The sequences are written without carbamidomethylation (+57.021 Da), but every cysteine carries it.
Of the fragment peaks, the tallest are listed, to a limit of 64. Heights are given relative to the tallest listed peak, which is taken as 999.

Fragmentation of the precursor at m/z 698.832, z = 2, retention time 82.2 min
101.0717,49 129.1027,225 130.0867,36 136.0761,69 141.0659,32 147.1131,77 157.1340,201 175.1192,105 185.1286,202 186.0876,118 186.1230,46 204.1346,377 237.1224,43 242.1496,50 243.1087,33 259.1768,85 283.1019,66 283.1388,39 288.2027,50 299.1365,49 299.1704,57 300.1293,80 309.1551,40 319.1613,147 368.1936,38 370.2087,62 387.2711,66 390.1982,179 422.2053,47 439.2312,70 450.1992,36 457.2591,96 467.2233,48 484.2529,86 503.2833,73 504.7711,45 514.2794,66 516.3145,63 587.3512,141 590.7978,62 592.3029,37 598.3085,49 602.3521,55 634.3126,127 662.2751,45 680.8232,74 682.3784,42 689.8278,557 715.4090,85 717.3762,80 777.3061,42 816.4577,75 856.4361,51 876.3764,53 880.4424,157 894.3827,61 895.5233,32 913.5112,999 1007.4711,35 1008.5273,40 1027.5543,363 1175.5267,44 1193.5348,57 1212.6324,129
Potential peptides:
#1 ESGDKYDVIADGK: confident
Monoisotopic mass: 1395.6518 Da; Explained intensity: 39%; Measured neutral mass: 1395.649 Da; Termini: one end was not made by the enzyme
Peak labels: 129.1027 -> y1-H2O; 130.0867 -> y1-NH3; 136.0761 -> immonium Y; 147.1131 -> y1; 186.1230 -> y2-H2O; 204.1346 -> y2; 319.1613 -> y3; 390.1982 -> y4; 503.2833 -> y5; 504.7711 -> y9²⁺; 590.7978 -> y11²⁺; 602.3521 -> y6; 634.3126 -> y12²⁺; 662.2751 -> b6-H2O; 689.8278 -> parent-H2O²⁺; 717.3762 -> y7; 777.3061 -> b7-H2O; 876.3764 -> b8-H2O; 880.4424 -> y8; 894.3827 -> b8; 1007.4711 -> b9; 1175.5267 -> b11-H2O; 1193.5348 -> b11

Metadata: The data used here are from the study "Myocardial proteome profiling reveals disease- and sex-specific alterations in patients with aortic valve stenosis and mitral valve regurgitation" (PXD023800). The analysed material came from Homo sapiens. Conditions of this sample: run type: pooled QC; method: Q Exactive HF-X, label-free data-dependent acquisition, unfractionated. Digestion of the proteins employed trypsin. The experiment used HCD for fragmentation.